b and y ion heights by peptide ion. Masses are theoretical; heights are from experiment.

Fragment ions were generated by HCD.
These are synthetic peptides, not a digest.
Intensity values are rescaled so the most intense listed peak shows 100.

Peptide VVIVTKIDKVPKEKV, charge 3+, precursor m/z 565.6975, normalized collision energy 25
199.144;28 "b2+"
246.181;1 "y2+"
300.689;4 "y5++"
312.228;6 "b3+"
350.224;2 "y6++"
411.297;1 "b4+"
414.271;3 "y7++"
528.327;1 "y9++"
548.360;5 "b10++"
592.374;3 "y10++"
600.372;13 "y5+"
642.898;12 "y11++"
692.432;26 "y12++"
699.440;3 "y6+"
748.974;100 "y13++"
789.503;3 "b14++"
798.508;16 "y14++"
868.550;2 "b8+"

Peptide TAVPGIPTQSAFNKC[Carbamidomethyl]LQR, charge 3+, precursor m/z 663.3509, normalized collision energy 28
173.092;41 "b2+"
175.119;5 "y1+"
272.160;12 "b3+"
576.292;4 "y4+"
626.317;4 "y10++"
676.841;4 "y11++"
704.387;1 "y5+"
725.367;94 "y12++"
781.909;4 "y13++"
810.420;11 "y14++"
818.430;5 "y6+"
858.946;100 "y15++"
908.480;3 "y16++"
965.499;5 "y7+"
1036.536;4 "y8+"
1123.568;1 "y9+"
1449.727;4 "y12+"

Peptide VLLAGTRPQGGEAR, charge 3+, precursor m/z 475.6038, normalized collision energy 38
175.119;20 "y1+"
213.160;37 "b2+"
246.156;53 "y2+"
326.244;3 "b3+"
357.680;8 "y7++"
432.220;2 "y4+"
435.731;2 "y8++"
486.254;3 "y9++"
489.242;8 "y5+"
514.765;39 "y10++"
550.284;86 "y11++"
606.826;100 "y12++"
617.300;3 "y6+"
663.368;16 "y13++"
714.353;44 "y7+"

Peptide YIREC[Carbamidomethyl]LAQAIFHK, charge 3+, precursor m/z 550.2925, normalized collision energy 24
147.113;30 "y1+"
284.172;20 "y2+"
361.668;30 "b5++"
407.732;20 "y7++"
418.210;40 "b6++"
431.240;30 "y3+"
453.729;30 "b7++"
517.758;40 "b8++"
544.324;50 "y4+"
553.277;20 "b9++"
615.361;100 "y5+"
686.861;20 "y11++"
722.329;30 "b5+"
743.420;100 "y6+"
751.882;10 "b12++"
814.457;30 "y7+"
835.413;40 "b6+"
906.450;50 "b7+"

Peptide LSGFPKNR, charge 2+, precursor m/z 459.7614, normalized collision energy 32
175.119;6 "y1+"
201.123;13 "b2+"
257.658;26 "y4++"
258.145;7 "b3+"
289.162;4 "y2+"
331.193;8 "y5++"
359.703;12 "y6++"
403.219;44 "y7++"
417.257;5 "y3+"
514.310;100 "y4+"
661.378;6 "y5+"
718.399;37 "y6+"
805.432;36 "y7+"

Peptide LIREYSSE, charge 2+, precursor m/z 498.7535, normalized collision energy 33
148.060;100 "y1+"
227.175;7 "b2+"
235.092;67 "y2+"
256.663;1 "b4++"
322.124;4 "y3+"
381.711;2 "b6++"
383.277;14 "b3+"
512.319;23 "b4+"
675.382;43 "b5+"
762.414;65 "b6+"
770.332;48 "y6+"
849.446;35 "b7+"
883.416;18 "y7+"